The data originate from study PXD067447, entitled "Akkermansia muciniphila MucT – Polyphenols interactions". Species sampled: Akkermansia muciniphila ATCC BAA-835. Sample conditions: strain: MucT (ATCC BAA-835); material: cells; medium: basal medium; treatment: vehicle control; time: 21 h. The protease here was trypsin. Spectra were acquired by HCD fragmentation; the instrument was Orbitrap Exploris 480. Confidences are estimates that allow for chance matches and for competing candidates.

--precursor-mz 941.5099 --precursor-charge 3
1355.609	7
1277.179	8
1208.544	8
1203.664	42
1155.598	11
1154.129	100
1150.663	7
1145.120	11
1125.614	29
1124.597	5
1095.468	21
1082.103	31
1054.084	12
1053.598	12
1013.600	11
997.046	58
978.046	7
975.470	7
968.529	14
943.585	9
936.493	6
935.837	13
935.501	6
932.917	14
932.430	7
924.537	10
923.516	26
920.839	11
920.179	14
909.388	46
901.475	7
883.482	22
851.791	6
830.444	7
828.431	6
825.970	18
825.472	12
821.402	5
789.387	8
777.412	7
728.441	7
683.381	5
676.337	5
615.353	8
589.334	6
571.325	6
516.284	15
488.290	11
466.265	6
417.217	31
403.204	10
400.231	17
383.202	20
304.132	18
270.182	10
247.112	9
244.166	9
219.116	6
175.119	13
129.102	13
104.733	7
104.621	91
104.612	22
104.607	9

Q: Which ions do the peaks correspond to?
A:
175.119	y1
219.116	internal VM[Oxidation]-CO
247.112	internal VM[Oxidation]
270.182	b3
304.132	internal GVM[Oxidation]
383.202	y4-NH3
400.231	y4
403.204	internal GVM[Oxidation]V
417.217	b4
488.290	a5
516.284	b5
615.353	y6
683.381	y13++
728.441	y7
830.444	b9
851.791	y26+++
883.482	y17++
920.179	parent-CH4SO+++
935.501	parent-H2O+++
935.837	parent-NH3+++
968.529	y19++
997.046	y20++
1013.600	y10
1053.598	y21++
1082.103	y22++
1125.614	y23++
1145.120	y24-H2O++
1150.663	y11
1154.129	y24++
1203.664	y25++
1277.179	y26++

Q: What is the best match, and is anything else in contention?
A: IGVM[Oxidation]VGSGIGGLGTLESQHATLLSKGPAR
Est. probability: 0.99
Looks chimeric with: DKNGNFIWPGYGDNMR (2+), giving b7 789.387, y8 909.388, b8 975.470, y9 1095.468, y10 1208.544